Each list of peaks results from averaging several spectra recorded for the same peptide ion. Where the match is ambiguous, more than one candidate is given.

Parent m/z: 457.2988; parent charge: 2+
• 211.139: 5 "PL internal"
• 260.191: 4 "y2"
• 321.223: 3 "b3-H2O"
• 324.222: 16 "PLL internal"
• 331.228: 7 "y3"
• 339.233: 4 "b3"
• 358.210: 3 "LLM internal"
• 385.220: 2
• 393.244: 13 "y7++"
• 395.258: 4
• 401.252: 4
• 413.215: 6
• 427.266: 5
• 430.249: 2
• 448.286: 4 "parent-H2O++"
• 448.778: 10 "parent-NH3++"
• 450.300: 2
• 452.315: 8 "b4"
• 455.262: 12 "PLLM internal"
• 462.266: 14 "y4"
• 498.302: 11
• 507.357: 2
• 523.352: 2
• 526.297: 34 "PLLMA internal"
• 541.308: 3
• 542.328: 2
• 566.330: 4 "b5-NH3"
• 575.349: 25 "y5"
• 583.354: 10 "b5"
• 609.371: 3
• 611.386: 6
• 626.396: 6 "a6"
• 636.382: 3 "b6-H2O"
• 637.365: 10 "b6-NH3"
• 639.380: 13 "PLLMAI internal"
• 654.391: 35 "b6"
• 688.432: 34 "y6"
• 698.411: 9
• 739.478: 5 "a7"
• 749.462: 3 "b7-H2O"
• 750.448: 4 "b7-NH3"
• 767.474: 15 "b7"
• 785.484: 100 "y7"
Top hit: KPLLMAIK (firm, 99%)
Formula: C43H80N10O9S; Theoretical neutral mass: 912.5830 Da; Bonds covered: 7 of 7; Residues whose order the peaks leave open: none

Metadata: Derived from Zea mays. MS/MS fragmentation: CID.